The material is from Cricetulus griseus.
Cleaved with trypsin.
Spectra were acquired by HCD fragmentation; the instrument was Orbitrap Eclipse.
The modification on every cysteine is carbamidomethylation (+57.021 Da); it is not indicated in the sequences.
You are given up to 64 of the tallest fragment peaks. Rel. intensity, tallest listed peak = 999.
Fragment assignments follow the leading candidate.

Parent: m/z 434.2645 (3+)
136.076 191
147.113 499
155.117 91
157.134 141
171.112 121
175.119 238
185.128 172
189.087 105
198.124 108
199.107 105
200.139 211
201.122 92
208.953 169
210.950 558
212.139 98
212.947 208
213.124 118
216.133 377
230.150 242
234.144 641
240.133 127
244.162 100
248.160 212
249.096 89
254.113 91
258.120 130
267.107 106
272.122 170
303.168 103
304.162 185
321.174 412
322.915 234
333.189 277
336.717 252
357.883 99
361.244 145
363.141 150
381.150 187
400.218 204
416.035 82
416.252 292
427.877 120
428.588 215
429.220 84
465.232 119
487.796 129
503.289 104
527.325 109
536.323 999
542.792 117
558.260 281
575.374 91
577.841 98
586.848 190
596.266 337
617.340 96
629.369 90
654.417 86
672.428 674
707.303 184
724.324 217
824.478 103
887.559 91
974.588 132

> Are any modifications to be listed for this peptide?
No, none.

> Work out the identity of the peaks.
536.32 = y10^2, 672.43 = y6, 147.11 = y1, 336.72 = y6^2, 230.15 = b2, 428.59 = p-17^3, 248.16 = y2, 400.22 = int. PSSK, 586.85 = y11^2, 272.12 = int. PSS, 361.24 = y3, 974.59 = y9, 487.80 = y9^2, 213.12 = b2-17, 199.11 = b4-17^2, 303.17 = int. SSK, 357.88 = y10^3, 577.84 = b11^2, 212.14 = b2-18, 254.11 = int. PSS-18, 887.56 = y8, 575.37 = y5, 654.42 = y6-18

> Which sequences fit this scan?
KTPSSKPTILTK, very strong